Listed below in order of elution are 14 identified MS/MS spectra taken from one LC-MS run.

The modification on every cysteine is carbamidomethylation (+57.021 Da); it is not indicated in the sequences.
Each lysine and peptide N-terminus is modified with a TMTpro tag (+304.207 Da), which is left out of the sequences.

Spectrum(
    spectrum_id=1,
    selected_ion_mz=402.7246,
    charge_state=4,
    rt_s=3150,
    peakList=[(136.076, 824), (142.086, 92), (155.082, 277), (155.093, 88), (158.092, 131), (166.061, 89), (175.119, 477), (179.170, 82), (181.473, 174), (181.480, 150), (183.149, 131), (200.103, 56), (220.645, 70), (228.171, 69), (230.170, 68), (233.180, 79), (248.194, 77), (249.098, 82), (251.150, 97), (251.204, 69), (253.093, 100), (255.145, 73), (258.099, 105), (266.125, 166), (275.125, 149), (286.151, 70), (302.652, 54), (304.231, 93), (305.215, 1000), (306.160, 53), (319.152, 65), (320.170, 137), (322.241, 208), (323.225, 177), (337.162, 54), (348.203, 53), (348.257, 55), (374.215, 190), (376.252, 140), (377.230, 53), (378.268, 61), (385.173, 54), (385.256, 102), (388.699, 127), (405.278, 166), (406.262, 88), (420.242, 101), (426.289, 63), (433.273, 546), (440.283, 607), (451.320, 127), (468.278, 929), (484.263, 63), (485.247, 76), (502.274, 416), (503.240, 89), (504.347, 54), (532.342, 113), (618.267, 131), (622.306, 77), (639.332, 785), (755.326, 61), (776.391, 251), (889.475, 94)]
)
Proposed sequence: YPGPLHHQAQR (0.99)
PTMs: only the fixed ones | Precursor mass error: +2.5 ppm
Peak annotations: y1 +R at 175.119, y3 +AQ at 374.215, y4 +Q at 502.274, y5 +H at 639.332, y5++ at 320.170, y6 +H at 776.391, y6++ at 388.699, y7 +L at 889.475, b1 +Y at 468.278, y1-NH3 at 158.092, y2-NH3 at 286.151, y4-H2O at 484.263, y4-NH3 at 485.247, y5-NH3 at 622.306, a1 at 440.283, int. PG at 155.082, int. QA at 200.103, int. LH at 251.150, int. HQ at 266.125, int. HH at 275.125, int. HQA at 337.162, int. PLH at 348.203, imm. Y at 136.076, whole tag at 305.215

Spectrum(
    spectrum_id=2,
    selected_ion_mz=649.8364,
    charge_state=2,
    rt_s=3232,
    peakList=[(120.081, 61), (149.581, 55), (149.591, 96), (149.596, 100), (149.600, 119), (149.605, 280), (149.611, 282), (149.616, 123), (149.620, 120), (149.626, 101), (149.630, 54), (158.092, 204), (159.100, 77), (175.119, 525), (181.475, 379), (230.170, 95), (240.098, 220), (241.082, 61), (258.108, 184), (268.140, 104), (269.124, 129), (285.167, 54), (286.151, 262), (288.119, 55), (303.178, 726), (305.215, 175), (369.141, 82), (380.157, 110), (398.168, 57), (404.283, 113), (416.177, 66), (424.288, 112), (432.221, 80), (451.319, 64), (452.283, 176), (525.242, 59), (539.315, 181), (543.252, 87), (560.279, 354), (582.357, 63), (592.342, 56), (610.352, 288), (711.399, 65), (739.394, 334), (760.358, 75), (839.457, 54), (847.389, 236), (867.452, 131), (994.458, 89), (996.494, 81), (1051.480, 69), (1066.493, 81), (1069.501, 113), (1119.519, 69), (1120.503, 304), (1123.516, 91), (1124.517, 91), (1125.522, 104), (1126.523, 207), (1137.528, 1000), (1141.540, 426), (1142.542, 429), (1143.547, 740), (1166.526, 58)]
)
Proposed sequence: FSAEQEQR (0.99)
PTMs: only the fixed ones | Precursor mass error: -0.4 ppm
Peak annotations: y1 +R at 175.119, y2 +Q at 303.178, y3 +E at 432.221, y4 +Q at 560.279, y6 +AE at 760.358, y7 +S at 847.389, b1 +F at 452.283, b2 +S at 539.315, b3 +A at 610.352, b4 +E at 739.394, b5 +Q at 867.452, b6 +E at 996.494, y1-NH3 at 158.092, y2-H2O at 285.167, y2-NH3 at 286.151, y4-NH3 at 543.252, b3-H2O at 592.342, a1 at 424.288, a3 at 582.357, a4 at 711.399, a5 at 839.457, int. SAE at 288.119, int. SAEQ at 416.177, imm. F at 120.081, whole tag at 305.215

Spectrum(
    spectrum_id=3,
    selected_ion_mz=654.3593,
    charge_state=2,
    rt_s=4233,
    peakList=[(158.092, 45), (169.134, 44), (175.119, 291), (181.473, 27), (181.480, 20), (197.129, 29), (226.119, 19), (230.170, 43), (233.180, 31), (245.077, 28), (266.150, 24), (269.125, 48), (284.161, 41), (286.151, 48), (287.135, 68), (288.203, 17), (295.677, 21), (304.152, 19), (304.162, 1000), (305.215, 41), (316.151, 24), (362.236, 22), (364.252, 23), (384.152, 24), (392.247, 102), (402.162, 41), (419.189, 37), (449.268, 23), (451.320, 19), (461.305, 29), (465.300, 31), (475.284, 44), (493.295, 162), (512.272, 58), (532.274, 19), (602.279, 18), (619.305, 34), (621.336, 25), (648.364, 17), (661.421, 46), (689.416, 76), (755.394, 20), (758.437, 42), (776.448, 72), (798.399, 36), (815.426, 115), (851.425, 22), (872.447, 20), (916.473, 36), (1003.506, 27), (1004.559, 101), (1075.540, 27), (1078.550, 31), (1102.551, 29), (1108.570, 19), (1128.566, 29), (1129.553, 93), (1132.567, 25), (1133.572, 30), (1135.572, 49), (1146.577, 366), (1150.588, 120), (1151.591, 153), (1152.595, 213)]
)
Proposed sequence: STPVSLDER (0.99)
PTMs: only the fixed ones | Precursor mass error: -1.0 ppm
Peak annotations: y1 +R at 175.119, y2 +E at 304.162, y3 +D at 419.189, y4 +L at 532.274, y5 +S at 619.305, y7 +PV at 815.426, y8 +T at 916.473, b1 +S at 392.247, b2 +T at 493.295, b4 +PV at 689.416, b5 +S at 776.448, b7 +LD at 1004.559, y1-NH3 at 158.092, y2-H2O at 286.151, y2-NH3 at 287.135, y3-NH3 at 402.162, y5-NH3 at 602.279, y7-NH3 at 798.399, b2-H2O at 475.284, b5-H2O at 758.437, a1 at 364.252, a2 at 465.300, a4 at 661.421, int. PV-CO at 169.134, int. PV at 197.129, int. DE at 245.077, int. PVS-H2O at 266.150, int. PVS at 284.161, int. SLD at 316.151, int. PVSLD at 512.272, whole tag at 305.215

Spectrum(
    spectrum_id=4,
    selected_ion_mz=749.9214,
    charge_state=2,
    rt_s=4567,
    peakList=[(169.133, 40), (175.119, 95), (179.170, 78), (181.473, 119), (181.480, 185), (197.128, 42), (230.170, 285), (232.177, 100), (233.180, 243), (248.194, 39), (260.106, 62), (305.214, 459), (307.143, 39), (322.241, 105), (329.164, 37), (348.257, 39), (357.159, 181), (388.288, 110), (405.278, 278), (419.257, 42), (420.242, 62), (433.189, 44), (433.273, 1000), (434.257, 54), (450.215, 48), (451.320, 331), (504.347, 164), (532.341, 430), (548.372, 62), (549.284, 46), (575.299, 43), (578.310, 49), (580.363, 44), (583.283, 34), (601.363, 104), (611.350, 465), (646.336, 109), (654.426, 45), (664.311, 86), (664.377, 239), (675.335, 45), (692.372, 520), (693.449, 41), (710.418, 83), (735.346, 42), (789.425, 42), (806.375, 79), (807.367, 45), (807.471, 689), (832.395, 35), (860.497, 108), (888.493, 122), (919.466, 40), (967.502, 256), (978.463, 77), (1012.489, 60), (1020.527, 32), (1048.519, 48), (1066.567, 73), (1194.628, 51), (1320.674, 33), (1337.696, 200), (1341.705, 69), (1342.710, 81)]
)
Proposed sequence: QVCPVCK (0.99)
PTMs: only the fixed ones | Precursor mass error: -0.7 ppm
Peak annotations: y1 +K at 451.320, y2 +C at 611.350, y3 +V at 710.418, y4 +P at 807.471, y5 +C at 967.502, y6 +V at 1066.567, b1 +Q at 433.273, b2 +V at 532.341, b3 +C at 692.372, b4 +P at 789.425, b5 +V at 888.493, b6 +C at 1048.519, a1 at 405.278, a2 at 504.347, a3 at 664.377, a5 at 860.497, a6 at 1020.527, int. PV-CO at 169.133, int. PV at 197.128, int. VC at 260.106, int. VCP at 357.159, whole tag at 305.214

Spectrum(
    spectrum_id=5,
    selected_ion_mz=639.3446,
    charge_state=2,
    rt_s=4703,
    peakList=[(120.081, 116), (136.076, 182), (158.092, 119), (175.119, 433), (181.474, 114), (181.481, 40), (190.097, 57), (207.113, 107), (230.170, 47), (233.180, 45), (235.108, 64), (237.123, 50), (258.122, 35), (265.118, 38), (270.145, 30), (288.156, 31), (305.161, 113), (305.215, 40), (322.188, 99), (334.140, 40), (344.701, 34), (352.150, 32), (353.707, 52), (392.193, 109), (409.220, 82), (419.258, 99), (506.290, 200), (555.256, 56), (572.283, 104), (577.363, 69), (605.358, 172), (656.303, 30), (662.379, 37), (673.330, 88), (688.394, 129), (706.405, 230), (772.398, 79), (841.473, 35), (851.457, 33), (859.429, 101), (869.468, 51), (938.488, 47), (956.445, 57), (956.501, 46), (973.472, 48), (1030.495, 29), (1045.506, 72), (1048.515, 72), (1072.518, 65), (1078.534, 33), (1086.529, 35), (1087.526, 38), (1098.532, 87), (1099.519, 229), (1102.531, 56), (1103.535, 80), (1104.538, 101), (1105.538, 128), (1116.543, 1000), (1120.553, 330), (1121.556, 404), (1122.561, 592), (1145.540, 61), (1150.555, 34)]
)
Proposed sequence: NSVTYSFR (0.99)
PTMs: only the fixed ones | Precursor mass error: +0.8 ppm
Peak annotations: y1 +R at 175.119, y2 +F at 322.188, y3 +S at 409.220, y4 +Y at 572.283, y5 +T at 673.330, y6 +V at 772.398, y7 +S at 859.429, b1 +N at 419.258, b2 +S at 506.290, b3 +V at 605.358, b4 +T at 706.405, b5 +Y at 869.468, b6 +S at 956.501, y1-NH3 at 158.092, y2-NH3 at 305.161, y3-NH3 at 392.193, y4-NH3 at 555.256, y5-NH3 at 656.303, b4-H2O at 688.394, b5-H2O at 851.457, b6-H2O at 938.488, a3 at 577.363, a5 at 841.473, int. SVT-H2O at 270.145, int. SVT at 288.156, int. TYS-H2O at 334.140, int. TYS at 352.150, imm. F at 120.081, imm. Y at 136.076, whole tag at 305.215

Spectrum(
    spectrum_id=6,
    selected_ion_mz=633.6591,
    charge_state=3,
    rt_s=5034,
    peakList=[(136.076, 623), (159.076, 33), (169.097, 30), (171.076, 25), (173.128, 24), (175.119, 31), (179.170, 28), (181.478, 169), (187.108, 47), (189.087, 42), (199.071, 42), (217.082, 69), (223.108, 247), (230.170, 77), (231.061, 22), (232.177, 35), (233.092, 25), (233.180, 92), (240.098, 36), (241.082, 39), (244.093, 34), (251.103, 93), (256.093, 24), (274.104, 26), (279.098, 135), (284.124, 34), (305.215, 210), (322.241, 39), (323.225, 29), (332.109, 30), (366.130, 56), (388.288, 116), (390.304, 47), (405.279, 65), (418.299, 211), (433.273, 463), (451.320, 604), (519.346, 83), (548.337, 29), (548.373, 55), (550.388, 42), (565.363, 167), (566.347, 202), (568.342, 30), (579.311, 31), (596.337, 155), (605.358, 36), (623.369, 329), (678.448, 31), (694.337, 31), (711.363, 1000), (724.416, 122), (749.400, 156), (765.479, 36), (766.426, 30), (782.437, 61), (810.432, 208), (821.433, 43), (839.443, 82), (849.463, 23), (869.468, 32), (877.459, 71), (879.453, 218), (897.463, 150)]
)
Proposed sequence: QYDVSYDTGDK (0.99)
PTMs: only the fixed ones | Precursor mass error: +0.0 ppm
Peak annotations: y1 +K at 451.320, y2 +D at 566.347, y3 +G at 623.369, y4 +T at 724.416, y5 +D at 839.443, b1 +Q at 433.273, b2 +Y at 596.337, b3 +D at 711.363, b4 +V at 810.432, b5 +S at 897.463, y2-H2O at 548.337, y3-H2O at 605.358, y5-H2O at 821.433, b2-NH3 at 579.311, b3-NH3 at 694.337, b5-H2O at 879.453, a1 at 405.279, a2 at 568.342, a4 at 782.437, a5 at 869.468, int. TG at 159.076, int. VS-H2O at 169.097, int. VS at 187.108, int. DT-CO at 189.087, int. DT-H2O at 199.071, int. DT at 217.082, int. SY-CO at 223.108, int. SY-H2O at 233.092, int. SY at 251.103, int. DTG-H2O at 256.093, int. DTG at 274.104, int. YD at 279.098, int. SYD at 366.130, imm. Y at 136.076, whole tag at 305.215

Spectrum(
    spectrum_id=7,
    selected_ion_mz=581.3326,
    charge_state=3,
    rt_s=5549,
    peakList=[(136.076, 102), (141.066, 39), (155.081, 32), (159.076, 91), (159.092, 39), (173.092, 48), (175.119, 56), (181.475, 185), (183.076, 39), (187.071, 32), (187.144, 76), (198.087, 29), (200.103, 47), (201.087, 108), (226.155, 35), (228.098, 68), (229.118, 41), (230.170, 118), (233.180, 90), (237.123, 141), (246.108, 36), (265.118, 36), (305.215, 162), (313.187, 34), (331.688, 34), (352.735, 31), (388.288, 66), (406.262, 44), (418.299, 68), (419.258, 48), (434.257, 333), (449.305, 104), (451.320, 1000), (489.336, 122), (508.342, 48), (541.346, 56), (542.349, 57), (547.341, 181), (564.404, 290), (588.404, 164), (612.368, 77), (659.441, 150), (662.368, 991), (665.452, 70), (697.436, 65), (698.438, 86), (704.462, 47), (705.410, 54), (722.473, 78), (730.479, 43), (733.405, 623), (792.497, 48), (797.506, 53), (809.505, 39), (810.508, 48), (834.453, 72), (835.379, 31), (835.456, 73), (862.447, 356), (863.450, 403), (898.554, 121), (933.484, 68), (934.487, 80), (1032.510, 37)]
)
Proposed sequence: ELDAEASGTLK (0.99)
PTMs: only the fixed ones | Precursor mass error: +0.3 ppm
Peak annotations: y1 +K at 451.320, y2 +L at 564.404, y3 +T at 665.452, y4 +G at 722.473, y5 +S at 809.505, b1 +E at 434.257, b2 +L at 547.341, b3 +D at 662.368, b4 +A at 733.405, b5 +E at 862.447, b6 +A at 933.484, y4-H2O at 704.462, y4-H2O++ at 352.735, a1 at 406.262, a4 at 705.410, a5 at 834.453, int. AS-H2O at 141.066, int. AS at 159.076, int. AE-CO at 173.092, int. AE-H2O at 183.076, int. DA at 187.071, int. AE at 201.087, int. SGT-H2O at 228.098, int. LD at 229.118, int. SGT at 246.108, whole tag at 305.215, a5 iso1 at 835.456, b6 iso1 at 934.487

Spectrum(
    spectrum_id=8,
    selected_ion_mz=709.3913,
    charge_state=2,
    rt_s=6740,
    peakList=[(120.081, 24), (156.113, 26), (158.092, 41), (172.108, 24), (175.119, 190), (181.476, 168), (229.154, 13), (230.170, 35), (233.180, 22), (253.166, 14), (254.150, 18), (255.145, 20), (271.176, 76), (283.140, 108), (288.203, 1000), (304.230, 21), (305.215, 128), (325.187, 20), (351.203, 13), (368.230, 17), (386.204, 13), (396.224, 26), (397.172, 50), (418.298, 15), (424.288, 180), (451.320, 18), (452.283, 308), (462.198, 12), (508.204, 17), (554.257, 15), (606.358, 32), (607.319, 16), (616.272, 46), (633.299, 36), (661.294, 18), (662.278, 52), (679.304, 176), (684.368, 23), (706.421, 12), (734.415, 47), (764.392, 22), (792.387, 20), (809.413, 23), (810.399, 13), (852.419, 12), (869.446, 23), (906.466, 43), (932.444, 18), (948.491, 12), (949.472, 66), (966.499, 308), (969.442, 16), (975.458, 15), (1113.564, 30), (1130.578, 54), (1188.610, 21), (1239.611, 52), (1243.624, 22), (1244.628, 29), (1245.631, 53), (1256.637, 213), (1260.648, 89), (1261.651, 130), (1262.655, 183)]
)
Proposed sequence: LMGQMHQLR (0.99)
PTMs: only the fixed ones | Precursor mass error: +1.8 ppm
Peak annotations: y1 +R at 175.119, y2 +L at 288.203, y5 +MHQ at 684.368, y7 +GQ at 869.446, b1 +L at 418.298, b3 +MG at 606.358, b4 +Q at 734.415, b7 +MHQ at 1130.578, y1-NH3 at 158.092, y2-NH3 at 271.176, y7-NH3 at 852.419, b7-NH3 at 1113.564, a4 at 706.421, whole tag at 305.215

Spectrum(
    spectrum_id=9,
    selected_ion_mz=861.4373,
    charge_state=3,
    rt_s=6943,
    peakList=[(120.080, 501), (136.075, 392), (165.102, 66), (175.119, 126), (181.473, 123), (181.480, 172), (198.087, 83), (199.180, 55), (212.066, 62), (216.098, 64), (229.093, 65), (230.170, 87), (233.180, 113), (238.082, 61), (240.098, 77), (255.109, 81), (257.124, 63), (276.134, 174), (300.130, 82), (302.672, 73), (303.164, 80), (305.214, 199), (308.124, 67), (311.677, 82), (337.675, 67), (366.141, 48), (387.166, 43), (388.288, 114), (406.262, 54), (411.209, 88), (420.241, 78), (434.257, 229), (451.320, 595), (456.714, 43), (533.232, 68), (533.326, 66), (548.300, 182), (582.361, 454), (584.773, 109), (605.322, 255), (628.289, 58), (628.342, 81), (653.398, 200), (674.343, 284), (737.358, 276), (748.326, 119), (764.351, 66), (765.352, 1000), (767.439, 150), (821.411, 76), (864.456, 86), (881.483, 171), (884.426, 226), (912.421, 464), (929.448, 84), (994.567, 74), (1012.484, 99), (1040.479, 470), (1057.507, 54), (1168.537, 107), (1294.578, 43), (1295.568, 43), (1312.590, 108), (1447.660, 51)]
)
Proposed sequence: ENGCFQQSGYLLNNAMK (0.99)
PTMs: only the fixed ones | Precursor mass error: -0.5 ppm
Peak annotations: y1 +K at 451.320, y2 +M at 582.361, y3 +A at 653.398, y4 +N at 767.439, y5 +N at 881.483, y6 +L at 994.567, b1 +E at 434.257, b2 +N at 548.300, b3 +G at 605.322, b4 +C at 765.352, b5 +F at 912.421, b6 +Q at 1040.479, b7 +Q at 1168.537, b9 +SG at 1312.590, y5-NH3 at 864.456, b4-NH3 at 748.326, b9-H2O at 1294.578, b9-NH3 at 1295.568, a1 at 406.262, a4 at 737.358, a5 at 884.426, a6 at 1012.484, int. QS-H2O at 198.087, int. QS at 216.098, int. NN at 229.093, int. QQ at 257.124, int. FQ at 276.134, int. NNA at 300.130, int. SGY at 308.124, imm. F at 120.080, imm. Y at 136.075, whole tag at 305.214

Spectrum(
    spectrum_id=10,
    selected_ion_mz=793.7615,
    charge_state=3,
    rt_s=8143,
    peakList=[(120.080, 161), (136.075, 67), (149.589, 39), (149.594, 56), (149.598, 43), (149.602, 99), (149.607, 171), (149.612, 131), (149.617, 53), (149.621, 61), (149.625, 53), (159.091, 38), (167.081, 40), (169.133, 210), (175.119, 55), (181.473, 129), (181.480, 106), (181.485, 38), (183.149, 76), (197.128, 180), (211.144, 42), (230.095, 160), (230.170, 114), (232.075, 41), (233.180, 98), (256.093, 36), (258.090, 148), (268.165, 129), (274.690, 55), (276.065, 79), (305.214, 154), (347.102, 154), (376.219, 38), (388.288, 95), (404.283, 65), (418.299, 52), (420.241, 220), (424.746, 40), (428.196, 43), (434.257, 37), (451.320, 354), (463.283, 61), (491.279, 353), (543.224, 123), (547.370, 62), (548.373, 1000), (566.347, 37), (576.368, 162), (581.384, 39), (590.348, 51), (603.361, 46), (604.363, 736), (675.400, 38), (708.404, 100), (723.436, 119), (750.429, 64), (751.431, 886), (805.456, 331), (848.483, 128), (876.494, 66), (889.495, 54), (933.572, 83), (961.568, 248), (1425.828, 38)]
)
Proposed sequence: DAIFPIPVACDAPCPK (0.99)
PTMs: only the fixed ones | Precursor mass error: +0.1 ppm
Peak annotations: y1 +K at 451.320, y2 +P at 548.373, y2++ at 274.690, y3 +C at 708.404, y4 +P at 805.456, y5 +A at 876.494, b1 +D at 420.241, b2 +A at 491.279, b3 +I at 604.363, b4 +F at 751.431, b5 +P at 848.483, b6 +I at 961.568, a2 at 463.283, a3 at 576.368, a4 at 723.436, a6 at 933.572, int. PV-CO at 169.133, int. PI-CO at 183.149, int. PV at 197.128, int. PI at 211.144, int. PC-CO at 230.095, int. AC at 232.075, int. PC at 258.090, int. PVA at 268.165, int. CD at 276.065, int. ACD at 347.102, int. PVAC at 428.196, int. PVACD at 543.224, imm. F at 120.080, whole tag at 305.214

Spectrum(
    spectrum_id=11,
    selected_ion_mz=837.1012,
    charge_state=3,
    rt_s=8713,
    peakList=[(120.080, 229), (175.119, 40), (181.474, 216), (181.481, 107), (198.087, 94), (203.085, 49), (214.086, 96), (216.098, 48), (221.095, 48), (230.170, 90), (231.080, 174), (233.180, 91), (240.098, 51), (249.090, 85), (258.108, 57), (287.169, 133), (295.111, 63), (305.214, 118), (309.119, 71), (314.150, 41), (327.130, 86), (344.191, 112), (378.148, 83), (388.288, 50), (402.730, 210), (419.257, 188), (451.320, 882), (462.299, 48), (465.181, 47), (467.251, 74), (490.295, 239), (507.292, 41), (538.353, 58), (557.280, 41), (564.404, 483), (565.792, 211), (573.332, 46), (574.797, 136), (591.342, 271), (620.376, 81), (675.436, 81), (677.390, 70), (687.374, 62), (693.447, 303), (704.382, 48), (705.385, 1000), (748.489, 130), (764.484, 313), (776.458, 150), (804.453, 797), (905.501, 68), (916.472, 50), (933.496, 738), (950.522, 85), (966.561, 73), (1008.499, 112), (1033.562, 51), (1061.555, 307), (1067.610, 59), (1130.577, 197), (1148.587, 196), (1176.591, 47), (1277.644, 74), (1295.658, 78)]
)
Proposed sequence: NATNVEQSFM(ox)TMAAEIK (0.98)
PTMs: oxidation on M10 | Precursor mass error: -1.3 ppm
Peak annotations: y1 +K at 451.320, y2 +I at 564.404, y3 +E at 693.447, y4 +A at 764.484, y6 +MA at 966.561, y7 +T at 1067.610, b1 +N at 419.257, b2 +A at 490.295, b3 +T at 591.342, b4 +N at 705.385, b5 +V at 804.453, b6 +E at 933.496, b7 +Q at 1061.555, b8 +S at 1148.587, b9 +F at 1295.658, y3-H2O at 675.436, b3-H2O at 573.332, b4-H2O at 687.374, b6-NH3 at 916.472, b8-H2O at 1130.577, b9-H2O at 1277.644, a2 at 462.299, a4 at 677.390, a5 at 776.458, a6 at 905.501, a7 at 1033.562, int. TN-H2O at 198.087, int. MA at 203.085, int. TN at 216.098, int. M(ox)T-CO at 221.095, int. M(ox)T-H2O at 231.080, int. EQ-H2O at 240.098, int. M(ox)T at 249.090, int. EQ at 258.108, int. FM(ox) at 295.111, imm. F at 120.080, whole tag at 305.214

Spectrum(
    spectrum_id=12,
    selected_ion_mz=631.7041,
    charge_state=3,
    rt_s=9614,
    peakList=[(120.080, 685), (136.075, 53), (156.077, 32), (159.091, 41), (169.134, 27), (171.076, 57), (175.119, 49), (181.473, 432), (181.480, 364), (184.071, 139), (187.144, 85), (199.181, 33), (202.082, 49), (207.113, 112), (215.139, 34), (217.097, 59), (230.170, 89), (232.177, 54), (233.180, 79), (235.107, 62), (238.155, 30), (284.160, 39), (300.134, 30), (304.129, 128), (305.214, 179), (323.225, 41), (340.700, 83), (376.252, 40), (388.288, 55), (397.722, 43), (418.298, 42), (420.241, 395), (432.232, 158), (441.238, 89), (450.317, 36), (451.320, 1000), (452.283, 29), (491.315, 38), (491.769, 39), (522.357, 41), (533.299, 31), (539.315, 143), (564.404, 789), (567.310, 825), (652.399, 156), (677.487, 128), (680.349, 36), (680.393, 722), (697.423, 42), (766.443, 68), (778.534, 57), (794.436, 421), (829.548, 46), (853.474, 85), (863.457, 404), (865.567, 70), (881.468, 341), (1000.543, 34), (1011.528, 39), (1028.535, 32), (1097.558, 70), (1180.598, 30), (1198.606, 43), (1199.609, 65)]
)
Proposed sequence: DFLNSFSTLLK (0.99)
PTMs: only the fixed ones | Precursor mass error: +0.0 ppm
Peak annotations: y1 +K at 451.320, y2 +L at 564.404, y3 +L at 677.487, y4 +T at 778.534, y5 +S at 865.567, b1 +D at 420.241, b2 +F at 567.310, b3 +L at 680.393, b4 +N at 794.436, b5 +S at 881.468, b6 +F at 1028.535, b5-H2O at 863.457, b7-H2O at 1097.558, b8-H2O at 1198.606, a2 at 539.315, a3 at 652.399, a4 at 766.443, a5 at 853.474, a6 at 1000.543, int. NS-H2O at 184.071, int. TL-CO at 187.144, int. NS at 202.082, int. SF-CO at 207.113, int. TL at 215.139, int. SF-H2O at 217.097, int. SF at 235.107, imm. F at 120.080, whole tag at 305.214

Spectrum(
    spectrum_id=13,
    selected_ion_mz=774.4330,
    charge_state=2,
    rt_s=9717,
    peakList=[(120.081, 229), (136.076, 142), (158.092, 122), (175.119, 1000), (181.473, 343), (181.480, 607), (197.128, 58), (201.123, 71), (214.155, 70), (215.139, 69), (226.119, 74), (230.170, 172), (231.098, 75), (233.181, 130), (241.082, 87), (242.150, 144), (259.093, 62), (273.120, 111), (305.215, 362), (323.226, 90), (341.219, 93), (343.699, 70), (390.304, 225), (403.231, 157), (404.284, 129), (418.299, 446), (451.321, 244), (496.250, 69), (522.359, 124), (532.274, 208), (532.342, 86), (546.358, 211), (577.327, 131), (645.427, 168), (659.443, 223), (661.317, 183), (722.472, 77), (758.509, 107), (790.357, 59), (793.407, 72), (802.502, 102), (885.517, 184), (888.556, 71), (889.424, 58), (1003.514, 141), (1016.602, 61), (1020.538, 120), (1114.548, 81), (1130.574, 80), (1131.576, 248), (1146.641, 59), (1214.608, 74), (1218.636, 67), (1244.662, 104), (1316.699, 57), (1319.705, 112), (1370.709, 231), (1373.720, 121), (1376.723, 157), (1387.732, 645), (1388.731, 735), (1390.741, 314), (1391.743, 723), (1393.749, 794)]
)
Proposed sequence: IQLVEEELDR (0.99)
PTMs: only the fixed ones | Precursor mass error: -0.8 ppm
Peak annotations: y1 +R at 175.119, y3 +LD at 403.231, y4 +E at 532.274, y5 +E at 661.317, y6 +E at 790.357, y7 +V at 889.424, y9 +QL at 1130.574, b1 +I at 418.299, b2 +Q at 546.358, b3 +L at 659.443, b4 +V at 758.509, b6 +EE at 1016.602, y1-NH3 at 158.092, y2-NH3 at 273.120, a1 at 390.304, int. QLV at 341.219, whole tag at 305.215

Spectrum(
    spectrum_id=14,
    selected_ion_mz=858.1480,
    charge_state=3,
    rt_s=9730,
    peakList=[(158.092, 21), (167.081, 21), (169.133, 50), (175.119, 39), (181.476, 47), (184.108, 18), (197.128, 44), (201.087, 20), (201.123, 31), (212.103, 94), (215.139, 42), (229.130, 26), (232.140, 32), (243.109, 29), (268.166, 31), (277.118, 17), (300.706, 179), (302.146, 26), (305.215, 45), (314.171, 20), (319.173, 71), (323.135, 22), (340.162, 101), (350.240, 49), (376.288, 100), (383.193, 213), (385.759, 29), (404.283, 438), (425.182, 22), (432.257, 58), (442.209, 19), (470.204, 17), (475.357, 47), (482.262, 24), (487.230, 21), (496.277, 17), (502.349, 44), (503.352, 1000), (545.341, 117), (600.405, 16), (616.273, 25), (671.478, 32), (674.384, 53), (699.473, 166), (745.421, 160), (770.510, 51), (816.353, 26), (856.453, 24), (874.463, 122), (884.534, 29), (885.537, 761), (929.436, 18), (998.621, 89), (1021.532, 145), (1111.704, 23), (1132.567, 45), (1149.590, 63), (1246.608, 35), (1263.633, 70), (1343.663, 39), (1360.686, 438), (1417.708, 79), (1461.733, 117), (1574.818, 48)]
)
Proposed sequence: VVPVADIITPNQFEAELLSGR (0.99)
PTMs: only the fixed ones | Precursor mass error: -0.4 ppm
Peak annotations: y1 +R at 175.119, y2 +G at 232.140, y3 +S at 319.173, y4 +L at 432.257, y5 +L at 545.341, y6 +E at 674.384, y7 +A at 745.421, y8 +E at 874.463, y9 +F at 1021.532, y10 +Q at 1149.590, y11 +N at 1263.633, y12 +P at 1360.686, y13 +T at 1461.733, y14 +I at 1574.818, b1 +V at 404.283, b2 +V at 503.352, b3 +P at 600.405, b4 +V at 699.473, b5 +A at 770.510, b6 +D at 885.537, b7 +I at 998.621, b8 +I at 1111.704, y1-NH3 at 158.092, y3-NH3 at 302.146, y8-H2O at 856.453, y10-NH3 at 1132.567, y11-NH3 at 1246.608, y12-NH3 at 1343.663, a1 at 376.288, a2 at 475.357, a4 at 671.478, int. VP-CO at 169.133, int. PN-CO at 184.108, int. VP at 197.128, int. EA at 201.087, int. LS at 201.123, int. PN at 212.103, int. IT at 215.139, int. NQ at 243.109, int. PVA at 268.166, int. FE at 277.118, int. AEL at 314.171, int. PNQ at 340.162, int. PVAD at 383.193, int. PNQF at 487.230, int. PVADI at 496.277, int. PNQFE at 616.273, whole tag at 305.215

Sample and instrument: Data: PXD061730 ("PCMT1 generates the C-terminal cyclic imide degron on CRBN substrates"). Organisms in this study: Homo sapiens and Mus musculus. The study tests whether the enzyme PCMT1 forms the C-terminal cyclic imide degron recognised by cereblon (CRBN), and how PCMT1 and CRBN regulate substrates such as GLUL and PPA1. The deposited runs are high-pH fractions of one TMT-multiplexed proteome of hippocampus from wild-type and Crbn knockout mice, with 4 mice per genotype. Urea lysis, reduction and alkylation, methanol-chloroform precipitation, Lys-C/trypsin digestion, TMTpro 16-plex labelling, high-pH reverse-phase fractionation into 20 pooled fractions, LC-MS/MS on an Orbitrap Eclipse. Digest: trypsin. The peptide ions were fragmented by HCD; the mass spectrometer was Orbitrap Eclipse.